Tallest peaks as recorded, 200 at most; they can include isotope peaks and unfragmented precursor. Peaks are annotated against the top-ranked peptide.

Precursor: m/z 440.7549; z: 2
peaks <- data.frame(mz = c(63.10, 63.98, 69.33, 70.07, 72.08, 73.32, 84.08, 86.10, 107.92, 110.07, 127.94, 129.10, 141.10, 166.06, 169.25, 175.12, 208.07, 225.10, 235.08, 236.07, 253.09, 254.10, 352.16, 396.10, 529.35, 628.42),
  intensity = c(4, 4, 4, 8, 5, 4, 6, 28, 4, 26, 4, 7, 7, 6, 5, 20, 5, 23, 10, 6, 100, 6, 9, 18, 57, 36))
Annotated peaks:
y1 +R: 175.12
y5: 529.35
y6 +V: 628.42
b2 +DH: 253.09
b3 +V: 352.16
b2-H2O: 235.08
a2: 225.10
imm(V): 72.08
imm(L/I): 86.10
imm(H): 110.07
b2 isotope: 254.10
Likeliest peptide: DHVLGLAR [90%]
Modified residues: none
Formula: C38H65N13O11
Precursor mass error: +2.9 ppm
Intensity explained: 78%
Species: Mus musculus
Neutral mass: 879.495 Da
Stretches of unproven order: D1-H2, L4-A7

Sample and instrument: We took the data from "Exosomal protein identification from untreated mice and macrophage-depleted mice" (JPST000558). Sample species: Mus musculus. Sample conditions: material: plasma-derived exosomes; treatment: macrophage depletion. The protease used was trypsin. Which instrument? Q Exactive.